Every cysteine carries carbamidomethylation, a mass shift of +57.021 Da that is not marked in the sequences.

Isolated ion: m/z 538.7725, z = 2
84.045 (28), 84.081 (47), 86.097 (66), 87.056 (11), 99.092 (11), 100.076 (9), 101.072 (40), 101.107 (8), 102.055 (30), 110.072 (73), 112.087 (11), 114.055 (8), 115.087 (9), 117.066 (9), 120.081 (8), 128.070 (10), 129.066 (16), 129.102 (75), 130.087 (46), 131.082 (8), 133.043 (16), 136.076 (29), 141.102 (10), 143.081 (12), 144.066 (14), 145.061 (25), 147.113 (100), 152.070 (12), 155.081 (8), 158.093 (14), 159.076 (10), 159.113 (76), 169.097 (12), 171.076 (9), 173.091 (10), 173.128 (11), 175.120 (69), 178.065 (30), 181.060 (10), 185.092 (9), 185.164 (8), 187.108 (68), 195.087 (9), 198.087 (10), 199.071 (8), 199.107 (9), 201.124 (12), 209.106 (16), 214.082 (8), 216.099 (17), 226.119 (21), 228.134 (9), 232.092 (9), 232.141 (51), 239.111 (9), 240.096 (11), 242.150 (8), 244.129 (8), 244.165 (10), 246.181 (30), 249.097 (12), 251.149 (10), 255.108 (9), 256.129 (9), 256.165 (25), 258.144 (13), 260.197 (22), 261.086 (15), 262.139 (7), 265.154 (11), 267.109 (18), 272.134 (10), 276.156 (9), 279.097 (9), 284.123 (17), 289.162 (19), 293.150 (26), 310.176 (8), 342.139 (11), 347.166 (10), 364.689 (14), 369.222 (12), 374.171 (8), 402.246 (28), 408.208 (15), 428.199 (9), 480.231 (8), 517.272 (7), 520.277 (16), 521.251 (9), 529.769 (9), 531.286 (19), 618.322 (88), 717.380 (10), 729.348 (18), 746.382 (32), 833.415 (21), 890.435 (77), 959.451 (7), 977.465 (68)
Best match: VSGSQSEINR (confident, 99%)
Backbone bonds with an ion: 9 of 9
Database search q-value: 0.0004
Protein: Rho-GAP domain-containing protein (srgp-1, Q19370)
Protein's organism: Caenorhabditis elegans
Measured neutral mass: 1075.530 Da
Residues whose order the peaks leave open: none
Explained peaks:
ion	m/z
immonium E-H2O	84.045
immonium L/I	86.097
immonium N	87.056
immonium Q	101.072
immonium E	102.055
immonium R-NH3	112.087
y1-NH3+	158.093
a2+	159.113
b2-H2O+	169.097
y1+	175.120
b2+	187.108
int SGS-H2O	214.082
b3-H2O+	226.119
int SGS	232.092
b3+	244.129
y2-NH3+	272.134
y2+	289.162
y6-H2O++	364.689
y3+	402.246
y7-H2O++	408.208
y9-H2O++	480.231
p-H2O++	529.769
y4+	531.286
y5+	618.322
y6-NH3+	729.348
y6+	746.382
y7+	833.415
y8+	890.435
y9-H2O+	959.451
y9+	977.465

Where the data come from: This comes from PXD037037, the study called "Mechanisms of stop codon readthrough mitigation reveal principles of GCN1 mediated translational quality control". The study's record names Caenorhabditis elegans and Homo sapiens. Protein cleavage by trypsin. Fragmentation by HCD; spectra measured on Q Exactive HF.